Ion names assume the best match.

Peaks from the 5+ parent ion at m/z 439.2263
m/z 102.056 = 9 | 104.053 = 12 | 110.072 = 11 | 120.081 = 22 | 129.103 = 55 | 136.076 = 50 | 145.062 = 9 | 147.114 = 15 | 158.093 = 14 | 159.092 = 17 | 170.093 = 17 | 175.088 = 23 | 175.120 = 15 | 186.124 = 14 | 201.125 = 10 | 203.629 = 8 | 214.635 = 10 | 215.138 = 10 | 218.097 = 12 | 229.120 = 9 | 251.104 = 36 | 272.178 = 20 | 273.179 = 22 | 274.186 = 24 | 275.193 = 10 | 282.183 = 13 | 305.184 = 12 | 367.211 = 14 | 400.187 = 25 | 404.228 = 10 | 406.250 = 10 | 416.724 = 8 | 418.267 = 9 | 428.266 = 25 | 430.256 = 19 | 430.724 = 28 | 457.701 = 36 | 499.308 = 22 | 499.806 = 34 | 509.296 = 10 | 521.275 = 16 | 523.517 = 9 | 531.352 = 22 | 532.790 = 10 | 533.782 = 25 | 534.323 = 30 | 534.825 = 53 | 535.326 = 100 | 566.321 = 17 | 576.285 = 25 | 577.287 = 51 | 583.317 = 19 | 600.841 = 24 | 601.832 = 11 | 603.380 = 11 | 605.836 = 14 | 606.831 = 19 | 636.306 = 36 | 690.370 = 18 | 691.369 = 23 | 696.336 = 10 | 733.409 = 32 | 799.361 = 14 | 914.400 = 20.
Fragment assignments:
mz,ion
102.056,imm E
104.053,imm M
110.072,imm H
129.103,y1-H2O
136.076,imm Y
147.114,y1
203.629,y3++
400.187,y6++
406.250,y3
457.701,y7++
521.275,y4
533.782,b9++
583.317,b10++
636.306,y5
696.336,b6
799.361,y6
914.400,y7
Likeliest peptide: TSHELQKIEVIDYDDMKK
Confidence: very high, 99%
Modified residues: none | Calculated monoisotopic mass: 2191.0831 Da | Mass error: +5.5 ppm | Matched intensity: 28% | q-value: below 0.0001 | Order not fixed by the main ion series: T1-Q6, K7-E9, M16-K17

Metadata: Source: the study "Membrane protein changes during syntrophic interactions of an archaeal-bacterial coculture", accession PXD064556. Species listed for the study: Nitratidesulfovibrio vulgaris str. Hildenborough and Methanococcus maripaludis S2. The digest was prepared with trypsin. The fragmentation method was HCD, and the measurements were made on Orbitrap Exploris 480.